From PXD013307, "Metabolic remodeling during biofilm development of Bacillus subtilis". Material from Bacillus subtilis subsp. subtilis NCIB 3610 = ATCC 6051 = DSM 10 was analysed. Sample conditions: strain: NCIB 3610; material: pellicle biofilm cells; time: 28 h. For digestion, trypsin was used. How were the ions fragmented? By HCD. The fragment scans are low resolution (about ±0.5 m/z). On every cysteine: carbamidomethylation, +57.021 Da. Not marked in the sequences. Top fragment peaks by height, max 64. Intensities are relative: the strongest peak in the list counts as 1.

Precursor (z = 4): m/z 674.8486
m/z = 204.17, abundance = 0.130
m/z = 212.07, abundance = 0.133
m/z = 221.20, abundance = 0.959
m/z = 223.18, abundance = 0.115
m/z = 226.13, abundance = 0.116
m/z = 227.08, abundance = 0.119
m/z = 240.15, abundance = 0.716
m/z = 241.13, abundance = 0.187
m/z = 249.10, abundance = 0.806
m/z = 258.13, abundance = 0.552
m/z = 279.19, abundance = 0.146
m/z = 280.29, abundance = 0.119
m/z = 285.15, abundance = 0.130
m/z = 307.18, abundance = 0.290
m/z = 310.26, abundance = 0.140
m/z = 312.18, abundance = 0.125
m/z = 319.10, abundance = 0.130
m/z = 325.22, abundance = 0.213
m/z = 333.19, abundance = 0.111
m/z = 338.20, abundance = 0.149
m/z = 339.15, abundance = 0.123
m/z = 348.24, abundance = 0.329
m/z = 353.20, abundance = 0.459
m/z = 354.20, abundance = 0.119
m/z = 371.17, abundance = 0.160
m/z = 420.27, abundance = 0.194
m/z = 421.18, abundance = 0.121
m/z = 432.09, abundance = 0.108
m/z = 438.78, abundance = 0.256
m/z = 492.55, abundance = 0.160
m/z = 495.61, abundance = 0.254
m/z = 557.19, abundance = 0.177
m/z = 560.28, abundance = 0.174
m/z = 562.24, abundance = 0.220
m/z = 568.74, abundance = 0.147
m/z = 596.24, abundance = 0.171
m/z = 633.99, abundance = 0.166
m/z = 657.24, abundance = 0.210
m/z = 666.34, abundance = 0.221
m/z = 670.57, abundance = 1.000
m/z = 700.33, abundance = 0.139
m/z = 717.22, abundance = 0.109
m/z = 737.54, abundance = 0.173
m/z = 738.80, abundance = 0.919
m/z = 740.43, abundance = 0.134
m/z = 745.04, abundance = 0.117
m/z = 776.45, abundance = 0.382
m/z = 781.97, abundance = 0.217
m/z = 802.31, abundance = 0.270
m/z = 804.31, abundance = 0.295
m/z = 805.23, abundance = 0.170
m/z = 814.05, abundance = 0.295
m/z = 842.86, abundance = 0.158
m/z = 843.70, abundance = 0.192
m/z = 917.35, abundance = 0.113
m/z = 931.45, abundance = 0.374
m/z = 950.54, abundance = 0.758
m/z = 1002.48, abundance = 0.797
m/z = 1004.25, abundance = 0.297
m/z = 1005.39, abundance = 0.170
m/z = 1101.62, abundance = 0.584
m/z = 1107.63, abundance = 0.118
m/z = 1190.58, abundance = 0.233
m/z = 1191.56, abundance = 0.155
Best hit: EQLIGEKPTLIHFWSISCHLCK
Estimated confidence: 0.99
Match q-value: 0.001; Taxon: Bacillus subtilis; Measured neutral mass: 2695.365 Da; Order taken from the database: E1-Q2, G5-K7, P8-I11, H12-F13, W14-S15, C21-K22
Annotated peaks: 240.15 (b2-H2O), 258.13 (b2), 279.19 (y4^2+), 307.18 (y2), 353.20 (b3-H2O), 371.17 (b3), 420.27 (y3), 492.55 (y11^3+), 557.19 (y4), 633.99 (y15^3+), 670.57 (prec-H2O^4+), 700.33 (y5-NH3), 717.22 (y5), 738.80 (y18^3+), 745.04 (b13-H2O^2+), 776.45 (y19^3+), 804.31 (y6), 805.23 (y6 13C), 814.05 (y20^3+), 917.35 (y7), 1190.58 (y9), 1191.56 (y9 13C)